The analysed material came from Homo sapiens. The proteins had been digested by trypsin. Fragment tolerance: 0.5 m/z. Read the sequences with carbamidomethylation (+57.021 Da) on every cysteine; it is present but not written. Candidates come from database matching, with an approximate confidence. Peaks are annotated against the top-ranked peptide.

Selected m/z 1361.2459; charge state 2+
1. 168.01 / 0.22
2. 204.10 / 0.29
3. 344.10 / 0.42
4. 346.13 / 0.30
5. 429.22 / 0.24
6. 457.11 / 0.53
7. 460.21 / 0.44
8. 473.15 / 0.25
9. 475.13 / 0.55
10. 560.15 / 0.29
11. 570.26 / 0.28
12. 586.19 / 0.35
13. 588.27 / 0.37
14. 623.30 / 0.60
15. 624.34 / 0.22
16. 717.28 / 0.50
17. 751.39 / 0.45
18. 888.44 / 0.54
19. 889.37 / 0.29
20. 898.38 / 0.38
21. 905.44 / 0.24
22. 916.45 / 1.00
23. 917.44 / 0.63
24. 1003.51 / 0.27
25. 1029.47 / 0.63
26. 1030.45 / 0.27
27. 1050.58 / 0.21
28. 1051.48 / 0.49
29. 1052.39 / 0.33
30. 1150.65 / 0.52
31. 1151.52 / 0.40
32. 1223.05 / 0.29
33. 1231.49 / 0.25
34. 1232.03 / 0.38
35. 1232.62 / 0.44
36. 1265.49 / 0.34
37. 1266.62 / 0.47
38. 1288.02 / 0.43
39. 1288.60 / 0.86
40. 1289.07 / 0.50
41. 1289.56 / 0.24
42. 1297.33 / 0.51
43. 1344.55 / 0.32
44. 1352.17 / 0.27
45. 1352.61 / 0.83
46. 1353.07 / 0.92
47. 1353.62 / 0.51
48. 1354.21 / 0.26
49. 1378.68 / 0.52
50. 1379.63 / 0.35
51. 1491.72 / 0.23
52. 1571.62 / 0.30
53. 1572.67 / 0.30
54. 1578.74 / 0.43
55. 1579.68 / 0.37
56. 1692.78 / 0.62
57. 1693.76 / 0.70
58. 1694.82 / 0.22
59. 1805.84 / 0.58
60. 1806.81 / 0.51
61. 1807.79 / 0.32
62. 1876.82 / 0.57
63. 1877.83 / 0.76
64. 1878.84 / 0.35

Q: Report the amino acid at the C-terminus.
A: Lysine, written K.

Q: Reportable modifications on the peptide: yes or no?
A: No, none.

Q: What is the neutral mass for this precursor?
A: Using (m/z − 1.00728) × 2, the mass is 2720.477 Da.

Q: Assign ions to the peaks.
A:
346.13	b3
457.11	b4-18
460.21	y4
475.13	b4
560.15	a5
570.26	b5-18
588.27	b5
623.30	y5
624.34	y5 iso1
717.28	b6
751.39	y6
888.44	y7
889.37	y7 iso1
898.38	b8-18
916.45	b8
917.44	b8 iso1
1003.51	y17(2+)
1029.47	b9
1030.45	b9 iso1
1051.48	y8
1052.39	y8 iso1
1150.65	y9
1151.52	y9 iso1
1223.05	b21-17(2+) or b21-18(2+)
1231.49	b21(2+)
1265.49	y10
1352.17	precursor-18(2+)
1378.68	y11
1379.63	y11 iso1
1491.72	y12
1571.62	b14
1572.67	b14 iso1
1578.74	y13
1579.68	y13 iso1
1692.78	y14
1693.76	y14 iso1
1805.84	y15
1806.81	y15 iso1
1876.82	y16
1877.83	y16 iso1

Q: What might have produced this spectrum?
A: MLTELEKALNSIIDVYHKYSLIK
Reliability: 99%
Runners-up: none in contention